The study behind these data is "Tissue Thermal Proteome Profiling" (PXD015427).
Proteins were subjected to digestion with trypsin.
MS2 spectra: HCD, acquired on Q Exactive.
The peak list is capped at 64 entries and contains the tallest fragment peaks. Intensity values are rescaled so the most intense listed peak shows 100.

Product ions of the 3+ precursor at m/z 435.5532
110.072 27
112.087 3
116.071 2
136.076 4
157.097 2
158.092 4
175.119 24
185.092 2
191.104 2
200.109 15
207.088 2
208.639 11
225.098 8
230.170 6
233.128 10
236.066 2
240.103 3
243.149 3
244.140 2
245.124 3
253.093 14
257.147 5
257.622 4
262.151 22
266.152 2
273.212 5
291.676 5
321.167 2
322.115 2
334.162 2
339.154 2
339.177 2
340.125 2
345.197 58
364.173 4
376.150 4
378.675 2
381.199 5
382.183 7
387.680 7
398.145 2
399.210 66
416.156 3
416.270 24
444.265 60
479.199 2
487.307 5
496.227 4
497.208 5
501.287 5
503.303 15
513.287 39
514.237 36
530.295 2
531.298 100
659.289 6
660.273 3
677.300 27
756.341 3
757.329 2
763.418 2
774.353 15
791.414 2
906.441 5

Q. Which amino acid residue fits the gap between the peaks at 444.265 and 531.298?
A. Spacing 87.033 -> serine (S), residue mass 87.032.

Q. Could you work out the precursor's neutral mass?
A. The expression (m/z − 1.00728) × 3 evaluates to 1303.638 Da.

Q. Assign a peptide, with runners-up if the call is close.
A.
#1 [+229.1629]-DVSPYDHSR: 99%

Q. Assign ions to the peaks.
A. 110.072 immonium H, 112.087 immonium R-NH3, 136.076 immonium Y, 157.097 int(SP-CO), 158.092 y1-NH3, 175.119 y1, 185.092 int(SP), 191.104 y3-H2O++, 200.109 y3++, 207.088 int(HS-H2O), 225.098 int(HS), 230.170 tag ion, 244.140 y2-H2O, 245.124 y2-NH3, 253.093 int(DH), 257.622 y4++, 262.151 y2, 322.115 int(DHS-H2O), 339.154 y5++, 340.125 int(DHS), 345.197 b1, 376.150 int(PYD), 378.675 y6-H2O++, 381.199 y3-H2O, 382.183 y3-NH3, 387.680 y6++, 399.210 y3, 416.156 int(YDH), 416.270 a2, 444.265 b2, 496.227 y4-H2O, 497.208 y4-NH3, 503.303 a3, 513.287 b3-H2O, 514.237 y4, 531.298 b3, 659.289 y5-H2O, 660.273 y5-NH3, 677.300 y5, 756.341 y6-H2O, 757.329 y6-NH3, 763.418 a5, 774.353 y6, 791.414 b5, 906.441 b6

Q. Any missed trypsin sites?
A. There are none.

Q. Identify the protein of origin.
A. Tyrosine-protein phosphatase non-receptor type 2 (Ptpn2, P35233), residues 50 to 58.

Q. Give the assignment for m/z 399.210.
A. The peak at m/z 399.210 is y3: the last 3 residues (HSR), charge 1+.

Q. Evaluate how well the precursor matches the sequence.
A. +1.4 ppm, based on a calculated m/z of 435.5526.